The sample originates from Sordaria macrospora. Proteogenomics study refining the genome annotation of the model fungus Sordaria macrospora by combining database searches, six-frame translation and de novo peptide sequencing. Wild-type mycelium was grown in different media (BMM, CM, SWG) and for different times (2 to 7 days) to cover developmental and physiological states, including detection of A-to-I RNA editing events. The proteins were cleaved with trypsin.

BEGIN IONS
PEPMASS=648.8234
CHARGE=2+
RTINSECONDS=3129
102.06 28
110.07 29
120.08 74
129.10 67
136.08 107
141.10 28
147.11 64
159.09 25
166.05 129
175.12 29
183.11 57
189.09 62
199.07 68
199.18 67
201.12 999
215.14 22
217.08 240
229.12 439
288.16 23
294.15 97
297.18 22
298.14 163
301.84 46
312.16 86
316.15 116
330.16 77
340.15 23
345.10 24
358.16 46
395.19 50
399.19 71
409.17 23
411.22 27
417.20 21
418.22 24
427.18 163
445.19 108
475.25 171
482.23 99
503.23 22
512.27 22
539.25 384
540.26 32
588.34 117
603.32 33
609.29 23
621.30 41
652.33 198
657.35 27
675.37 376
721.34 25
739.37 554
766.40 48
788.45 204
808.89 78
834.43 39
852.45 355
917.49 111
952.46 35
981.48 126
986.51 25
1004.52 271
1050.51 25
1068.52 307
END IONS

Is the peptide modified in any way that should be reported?
Yep: oxidation on M11.

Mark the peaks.
imm(E) 102.06
y1-18 129.10
y1 147.11
int(ST) 189.09
int(SE-18) 199.07
a2 201.12
int(SE) 217.08
b2 229.12
a3 288.16
y2 294.15
b3-18 298.14
int(LSE-18) 312.16
b3 316.15
int(LSE) 330.16
y3 395.19
a4 417.20
b4-18 427.18
b4 445.19
y5-64 475.25
y4 482.23
y5 539.25
b5-18 540.26
y6-64 588.34
y6 652.33
y7-64 675.37
y7 739.37
y8-64 788.45
y8-18 834.43
y8 852.45
y9-64 917.49
y9 981.48
y10-64 1004.52
y10-18 1050.51
y10 1068.52

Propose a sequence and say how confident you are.
DLSELSLGSTM[Oxidation]K
Confidence in the match: high